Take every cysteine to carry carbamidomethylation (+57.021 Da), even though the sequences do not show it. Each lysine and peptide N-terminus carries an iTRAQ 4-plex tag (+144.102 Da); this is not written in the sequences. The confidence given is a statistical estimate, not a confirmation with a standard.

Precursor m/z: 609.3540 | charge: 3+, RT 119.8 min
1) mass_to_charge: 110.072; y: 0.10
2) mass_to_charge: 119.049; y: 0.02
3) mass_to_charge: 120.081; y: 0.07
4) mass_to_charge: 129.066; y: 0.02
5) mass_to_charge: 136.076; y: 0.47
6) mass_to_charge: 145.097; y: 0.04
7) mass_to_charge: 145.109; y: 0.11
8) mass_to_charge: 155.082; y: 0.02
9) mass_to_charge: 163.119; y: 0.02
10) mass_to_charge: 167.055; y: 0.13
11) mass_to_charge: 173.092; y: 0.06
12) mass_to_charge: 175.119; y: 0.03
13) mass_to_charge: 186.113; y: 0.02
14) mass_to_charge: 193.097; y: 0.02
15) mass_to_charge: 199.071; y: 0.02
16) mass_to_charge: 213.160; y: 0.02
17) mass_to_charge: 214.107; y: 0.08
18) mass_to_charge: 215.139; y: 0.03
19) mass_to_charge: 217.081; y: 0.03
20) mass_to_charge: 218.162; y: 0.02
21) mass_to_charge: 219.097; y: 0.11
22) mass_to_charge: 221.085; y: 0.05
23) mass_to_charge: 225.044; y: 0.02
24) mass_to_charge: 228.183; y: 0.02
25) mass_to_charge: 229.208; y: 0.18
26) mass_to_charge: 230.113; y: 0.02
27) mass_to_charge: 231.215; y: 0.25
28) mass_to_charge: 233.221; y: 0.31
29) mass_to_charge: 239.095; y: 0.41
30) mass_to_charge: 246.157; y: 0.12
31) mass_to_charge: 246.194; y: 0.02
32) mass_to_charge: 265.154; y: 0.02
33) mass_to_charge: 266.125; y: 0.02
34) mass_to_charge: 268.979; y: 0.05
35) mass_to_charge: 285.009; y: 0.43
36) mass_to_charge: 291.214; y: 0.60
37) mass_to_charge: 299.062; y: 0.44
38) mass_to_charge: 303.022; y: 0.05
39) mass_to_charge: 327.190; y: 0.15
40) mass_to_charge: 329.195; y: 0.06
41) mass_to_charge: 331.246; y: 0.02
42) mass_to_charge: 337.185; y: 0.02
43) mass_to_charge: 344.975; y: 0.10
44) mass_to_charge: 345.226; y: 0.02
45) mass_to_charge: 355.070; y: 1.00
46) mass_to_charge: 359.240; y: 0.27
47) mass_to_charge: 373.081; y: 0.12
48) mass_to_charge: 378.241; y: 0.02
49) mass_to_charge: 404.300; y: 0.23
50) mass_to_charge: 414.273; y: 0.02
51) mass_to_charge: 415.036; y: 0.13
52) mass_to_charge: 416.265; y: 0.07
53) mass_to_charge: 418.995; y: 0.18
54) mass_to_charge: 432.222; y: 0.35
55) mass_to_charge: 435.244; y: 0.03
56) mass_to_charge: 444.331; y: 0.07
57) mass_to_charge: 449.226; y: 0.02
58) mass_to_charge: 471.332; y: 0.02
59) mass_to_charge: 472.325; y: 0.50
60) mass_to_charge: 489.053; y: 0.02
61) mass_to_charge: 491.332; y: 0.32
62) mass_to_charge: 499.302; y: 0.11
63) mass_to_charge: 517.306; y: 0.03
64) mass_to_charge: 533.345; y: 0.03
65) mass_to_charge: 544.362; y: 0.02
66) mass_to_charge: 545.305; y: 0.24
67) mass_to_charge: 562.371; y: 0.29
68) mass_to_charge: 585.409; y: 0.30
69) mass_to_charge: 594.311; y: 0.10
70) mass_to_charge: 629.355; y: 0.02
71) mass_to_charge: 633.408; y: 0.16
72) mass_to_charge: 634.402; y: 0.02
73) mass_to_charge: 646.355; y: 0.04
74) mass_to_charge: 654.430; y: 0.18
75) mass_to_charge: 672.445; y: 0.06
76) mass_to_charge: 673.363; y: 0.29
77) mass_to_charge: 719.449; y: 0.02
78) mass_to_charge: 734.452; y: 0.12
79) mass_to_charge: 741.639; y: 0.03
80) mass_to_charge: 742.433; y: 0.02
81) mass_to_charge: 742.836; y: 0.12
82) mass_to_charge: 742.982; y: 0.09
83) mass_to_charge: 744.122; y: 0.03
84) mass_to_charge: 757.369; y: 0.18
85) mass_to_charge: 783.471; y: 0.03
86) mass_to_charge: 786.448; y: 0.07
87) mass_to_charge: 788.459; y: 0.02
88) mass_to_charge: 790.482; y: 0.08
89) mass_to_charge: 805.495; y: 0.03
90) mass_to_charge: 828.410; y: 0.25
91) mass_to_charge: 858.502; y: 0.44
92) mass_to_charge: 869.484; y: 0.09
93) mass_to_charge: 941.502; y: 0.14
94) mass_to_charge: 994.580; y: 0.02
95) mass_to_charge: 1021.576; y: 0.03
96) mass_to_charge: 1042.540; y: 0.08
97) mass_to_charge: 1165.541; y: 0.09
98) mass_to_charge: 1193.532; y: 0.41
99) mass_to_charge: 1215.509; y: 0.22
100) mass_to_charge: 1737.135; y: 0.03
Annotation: 291.214 -> y1+, 404.300 -> y2+, 491.332 -> y3+, 562.371 -> y4+, 633.408 -> y5+, 734.452 -> y6+, 805.495 -> y7+, 246.157 -> b1+, 359.240 -> b2+, 472.325 -> b3+, 585.409 -> b4+, 672.445 -> b5+, 858.502 -> b7+, 1021.576 -> b8+, 544.362 -> y4-H2O+, 788.459 -> y7-NH3+, 654.430 -> b5-H2O+, 783.471 -> b6-H2O+, 218.162 -> a1+, 331.246 -> a2+, 444.331 -> a3+, 230.113 -> int AAS, 136.076 -> imm Y, 145.109 -> cleaved tag
Putative peptide: TIILSEGYATAASIK
Est. probability: 99%
Modified residues: only the fixed ones | Molecular formula: C77[13C]6H140N18[15N]2O25 | Error: -2.1 ppm | Intensity explained: 35% | Cleavages seen: 13 of 14 | Protein: DNA primase TraC (traC, A0AB74EPH0) | Taxon: Neisseria gonorrhoeae | Observed mass: 1825.040 Da | Stretches of unproven order: E6-G7

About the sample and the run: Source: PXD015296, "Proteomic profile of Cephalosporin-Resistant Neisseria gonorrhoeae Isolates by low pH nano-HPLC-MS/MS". Organism of origin: Neisseria gonorrhoeae. Protease used: trypsin. The data come from Q Exactive.